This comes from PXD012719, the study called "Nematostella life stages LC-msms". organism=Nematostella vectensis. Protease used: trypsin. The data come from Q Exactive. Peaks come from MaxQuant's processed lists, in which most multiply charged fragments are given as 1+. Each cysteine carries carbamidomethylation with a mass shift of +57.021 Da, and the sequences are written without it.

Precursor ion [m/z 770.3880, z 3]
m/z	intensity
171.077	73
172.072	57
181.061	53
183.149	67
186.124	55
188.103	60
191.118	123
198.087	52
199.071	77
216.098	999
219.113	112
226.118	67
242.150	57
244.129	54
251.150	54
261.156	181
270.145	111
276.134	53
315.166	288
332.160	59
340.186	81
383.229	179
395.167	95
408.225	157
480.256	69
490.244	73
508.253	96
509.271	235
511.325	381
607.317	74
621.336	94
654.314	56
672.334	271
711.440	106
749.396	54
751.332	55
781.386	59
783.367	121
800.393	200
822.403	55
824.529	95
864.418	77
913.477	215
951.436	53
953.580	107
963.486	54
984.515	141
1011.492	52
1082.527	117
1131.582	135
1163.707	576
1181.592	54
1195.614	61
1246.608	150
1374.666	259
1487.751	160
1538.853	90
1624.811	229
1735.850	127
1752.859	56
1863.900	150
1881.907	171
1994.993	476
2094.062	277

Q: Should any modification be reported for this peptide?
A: No, none.

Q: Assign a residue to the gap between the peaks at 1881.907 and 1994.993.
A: The gap is 113.086, which matches leucine or isoleucine (L/I), residue mass 113.084.

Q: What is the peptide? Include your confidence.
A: TNVIEQHIQDFALQYTFNK (confidence 99%)

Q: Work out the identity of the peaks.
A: 188.103 = a2 | 191.118 = FA-CO internal | 198.087 = b2-H2O | 199.071 = b2-NH3 | 216.098 = b2 | 219.113 = FA internal | 242.150 = IQ internal | 244.129 = y2-NH3 | 251.150 = HI internal | 261.156 = y2 | 315.166 = b3 | 395.167 = EQH internal | 408.225 = y3 | 508.253 = IEQH internal | 509.271 = y4 | 672.334 = y5 | 783.367 = y6-NH3 | 800.393 = y6 | 822.403 = b7 | 913.477 = y7 | 984.515 = y8 | 1131.582 = y9 | 1246.608 = y10 | 1374.666 = y11 | 1487.751 = y12 | 1624.811 = y13 | 1735.850 = y14-NH3 | 1752.859 = y14 | 1863.900 = y15-H2O | 1881.907 = y15 | 1994.993 = y16 | 2094.062 = y17

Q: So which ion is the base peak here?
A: Peak at m/z 216.098, assigned b2: the first 2 residues (TN), charge 1+.